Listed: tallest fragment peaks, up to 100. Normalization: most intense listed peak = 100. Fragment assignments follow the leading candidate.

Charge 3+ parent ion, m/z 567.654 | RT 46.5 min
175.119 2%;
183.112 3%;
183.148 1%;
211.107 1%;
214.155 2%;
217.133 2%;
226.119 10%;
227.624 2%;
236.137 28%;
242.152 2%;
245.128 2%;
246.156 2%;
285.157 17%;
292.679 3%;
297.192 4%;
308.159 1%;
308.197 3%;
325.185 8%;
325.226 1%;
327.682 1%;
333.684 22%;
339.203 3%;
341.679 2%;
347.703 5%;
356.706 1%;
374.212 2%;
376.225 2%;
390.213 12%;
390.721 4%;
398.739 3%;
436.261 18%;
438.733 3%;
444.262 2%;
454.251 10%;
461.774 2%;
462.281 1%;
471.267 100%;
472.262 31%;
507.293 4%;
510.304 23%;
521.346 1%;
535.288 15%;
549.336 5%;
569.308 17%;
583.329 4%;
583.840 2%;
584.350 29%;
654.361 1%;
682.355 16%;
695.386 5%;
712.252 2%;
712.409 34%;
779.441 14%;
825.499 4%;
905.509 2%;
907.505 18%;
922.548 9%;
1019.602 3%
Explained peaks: 175.119 y1; 183.112 a2; 211.107 b2; 214.155 internal-LQ-CO; 217.133 internal-FP-CO; 226.119 internal-PQ; 227.624 y4-NH3²⁺; 236.137 y4²⁺; 242.152 internal-LQ; 245.128 internal-FP; 246.156 y2; 292.679 y5²⁺; 308.159 b3; 308.197 internal-PPL; 325.185 internal-VPQ; 339.203 internal-PLQ; 356.706 y6²⁺; 374.212 y3; 461.774 y8²⁺; 471.267 y4; 507.293 a5; 510.304 y9²⁺; 535.288 b5; 549.336 internal-PPLQI; 569.308 internal-PQVFP; 583.840 y10²⁺; 584.350 y5; 654.361 a6; 682.355 b6; 695.386 y6-NH3; 712.409 y6; 825.499 y7; 922.548 y8; 1019.602 y9
Sequence: [Gln->pyro-Glu]-QVPQVFPPLQIPQAR [99%]
Chemical formula: C80H125N21O20 | Theoretical neutral mass: 1699.9410 Da | Backbone bonds with an ion: 12 of 14 | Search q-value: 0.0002 | Protein: Prospero homeobox protein 1 (Prox1, P48437) | Measured neutral mass: 1699.940 Da

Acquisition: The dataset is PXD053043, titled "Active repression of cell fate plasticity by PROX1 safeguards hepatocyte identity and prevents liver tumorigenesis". Sample origin: Mus musculus. Conditions of this sample: strain: C57BL/6N; extract: nuclear lysate immunoprecipitation. Cleavage enzyme: trypsin. The fragmentation method was HCD, and the measurements were made on Orbitrap Exploris 480.